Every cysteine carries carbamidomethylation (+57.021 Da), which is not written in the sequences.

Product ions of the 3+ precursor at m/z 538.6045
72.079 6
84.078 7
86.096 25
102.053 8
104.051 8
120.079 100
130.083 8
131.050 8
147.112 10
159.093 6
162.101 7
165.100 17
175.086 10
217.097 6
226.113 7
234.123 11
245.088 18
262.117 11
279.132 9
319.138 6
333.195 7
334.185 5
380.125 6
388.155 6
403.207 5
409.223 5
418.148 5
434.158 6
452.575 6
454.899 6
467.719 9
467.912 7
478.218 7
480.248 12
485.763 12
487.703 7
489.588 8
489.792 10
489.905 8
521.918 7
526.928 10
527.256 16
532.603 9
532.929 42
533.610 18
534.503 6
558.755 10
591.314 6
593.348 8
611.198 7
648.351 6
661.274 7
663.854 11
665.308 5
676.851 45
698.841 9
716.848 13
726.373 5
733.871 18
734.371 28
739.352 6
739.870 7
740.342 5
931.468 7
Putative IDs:
1. FNGGGHLNHSIFWK - uncertain
2. FNGGGHINHSIFWK - uncertain
The sequence fits with Ile and with Leu.
Precursor neutral mass: 1612.792 Da
Ion assignments for the first candidate:
imm L/I	86.096
imm F	120.079
y1	147.112
imm W	159.093
a2	234.123
b2-NH3	245.088
b2	262.117
b3	319.138
y2	333.195
y6(2+)	409.223
b9(2+)	467.719
prec-H2O(3+)	532.603
prec-NH3(3+)	532.929
y9(2+)	591.314
y4	593.348
b7-H2O	665.308
y12(2+)	676.851
y13(2+)	733.871
y13(2+) M+1	734.371
y7	931.468

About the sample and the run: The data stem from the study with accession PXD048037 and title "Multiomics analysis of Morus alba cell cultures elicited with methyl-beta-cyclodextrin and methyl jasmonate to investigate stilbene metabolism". The sample was prepared from Morus alba. Recorded for this sample: material: suspension culture cells; extract: total protein, phenol extraction, tryptic digest. Digested with trypsin. Fragmentation by CID; spectra measured on 6550 iFunnel Q-TOF LC/MS.